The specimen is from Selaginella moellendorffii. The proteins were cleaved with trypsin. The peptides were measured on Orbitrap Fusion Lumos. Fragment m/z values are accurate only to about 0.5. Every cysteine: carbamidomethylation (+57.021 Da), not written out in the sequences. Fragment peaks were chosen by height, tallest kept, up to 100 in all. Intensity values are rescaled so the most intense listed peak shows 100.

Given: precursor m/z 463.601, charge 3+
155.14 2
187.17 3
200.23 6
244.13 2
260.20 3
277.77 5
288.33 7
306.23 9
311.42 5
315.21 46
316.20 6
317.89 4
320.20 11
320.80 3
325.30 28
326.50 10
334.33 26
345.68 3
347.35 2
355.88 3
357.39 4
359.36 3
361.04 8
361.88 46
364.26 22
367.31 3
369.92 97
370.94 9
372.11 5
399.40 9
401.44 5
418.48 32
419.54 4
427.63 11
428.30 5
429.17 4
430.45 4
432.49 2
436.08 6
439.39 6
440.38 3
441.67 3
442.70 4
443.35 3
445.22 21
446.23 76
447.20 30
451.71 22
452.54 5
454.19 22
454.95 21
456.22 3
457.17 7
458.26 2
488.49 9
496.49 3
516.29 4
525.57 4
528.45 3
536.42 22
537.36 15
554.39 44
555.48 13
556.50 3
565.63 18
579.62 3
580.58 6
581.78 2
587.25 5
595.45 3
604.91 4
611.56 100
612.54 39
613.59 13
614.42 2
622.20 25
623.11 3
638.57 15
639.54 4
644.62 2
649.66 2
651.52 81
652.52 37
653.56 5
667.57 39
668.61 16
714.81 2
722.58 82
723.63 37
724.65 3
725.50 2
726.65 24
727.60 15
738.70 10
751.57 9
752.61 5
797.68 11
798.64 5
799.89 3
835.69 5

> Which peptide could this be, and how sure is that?
- NRPVSIAYEVLK (prob. 98%)

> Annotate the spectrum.
y3 at 359.36, y4 at 488.49, y5 at 651.52, y6 at 722.58, y6++ at 361.88, y7 at 835.69, y7++ at 418.48, b5 at 554.39, b6 at 667.57, b6++ at 334.33, b7 at 738.70, b7++ at 369.92, b8++ at 451.71, b10++ at 565.63, b11++ at 622.20, b5-H2O at 536.42, b6-H2O++ at 325.30, b7-H2O++ at 361.04, b5 iso1 at 555.48, y5 iso1 at 652.52, b6 iso1 at 668.61, y6 iso1 at 723.63

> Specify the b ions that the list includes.
b5, b6, b7, b8, b10 and b11.

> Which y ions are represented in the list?
y3, y4, y5, y6 and y7.

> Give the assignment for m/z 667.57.
m/z 667.57 is assigned as b6, that is, the first 6 residues (NRPVSI), charge 1+.